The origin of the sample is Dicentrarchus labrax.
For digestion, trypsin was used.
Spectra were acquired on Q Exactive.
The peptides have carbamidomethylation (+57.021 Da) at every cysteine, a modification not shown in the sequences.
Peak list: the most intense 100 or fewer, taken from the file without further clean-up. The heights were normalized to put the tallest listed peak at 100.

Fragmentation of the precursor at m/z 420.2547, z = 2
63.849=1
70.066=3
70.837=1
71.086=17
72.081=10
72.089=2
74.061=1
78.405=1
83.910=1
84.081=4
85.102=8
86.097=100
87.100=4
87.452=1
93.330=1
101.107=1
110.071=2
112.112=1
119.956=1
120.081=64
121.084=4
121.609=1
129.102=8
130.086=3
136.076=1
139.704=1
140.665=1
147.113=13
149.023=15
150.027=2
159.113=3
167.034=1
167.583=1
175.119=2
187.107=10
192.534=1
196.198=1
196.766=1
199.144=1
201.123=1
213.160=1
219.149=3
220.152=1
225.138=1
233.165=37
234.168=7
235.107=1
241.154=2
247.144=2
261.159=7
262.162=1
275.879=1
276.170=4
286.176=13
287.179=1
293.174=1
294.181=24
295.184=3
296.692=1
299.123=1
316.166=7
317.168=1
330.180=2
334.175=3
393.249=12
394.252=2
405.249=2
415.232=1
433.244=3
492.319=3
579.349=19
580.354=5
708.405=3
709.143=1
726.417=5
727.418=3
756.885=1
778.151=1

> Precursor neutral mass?
That works out to 838.495 Da: (m/z − 1.00728) × 2.

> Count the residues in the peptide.
7 residues in total.

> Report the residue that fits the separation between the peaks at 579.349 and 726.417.
Here the gap is 147.068, a match for phenylalanine (F) with its residue mass of 147.068.

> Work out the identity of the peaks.
  147.113 y1 +K
  294.181 y2 +F
  393.249 y3 +V
  492.319 y4 +V
  579.349 y5 +S
  726.417 y6 +F
  261.159 b2 +LF
  129.102 y1-18
  130.086 y1-17
  276.170 y2-18
  708.405 y6-18
  330.180 b3-18
  233.165 a2
  159.113 internal SV-28
  187.107 internal SV
  199.144 internal VV
  219.149 internal VF-28
  235.107 internal FS
  247.144 internal VF
  286.176 internal SVV
  316.166 internal FSV-18
  334.175 internal FSV
  433.244 internal FSVV
  72.081 immonium V
  84.081 immonium K-17
  86.097 immonium L/I
  101.107 immonium K
  120.081 immonium F
  87.100 immonium L/I M+1
  121.084 immonium F M+1
  220.152 internal VF-28 M+1
  234.168 a2 M+1
  262.162 b2 M+1
  287.179 internal SVV M+1
  295.184 y2 M+1
  317.168 internal FSV-18 M+1
  394.252 y3 M+1
  580.354 y5 M+1
  727.418 y6 M+1

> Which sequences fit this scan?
{"LFSVVFK": "99%"}

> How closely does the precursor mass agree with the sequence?
Theory gives m/z 420.2549; the error is then -0.5 ppm.

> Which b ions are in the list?
b2.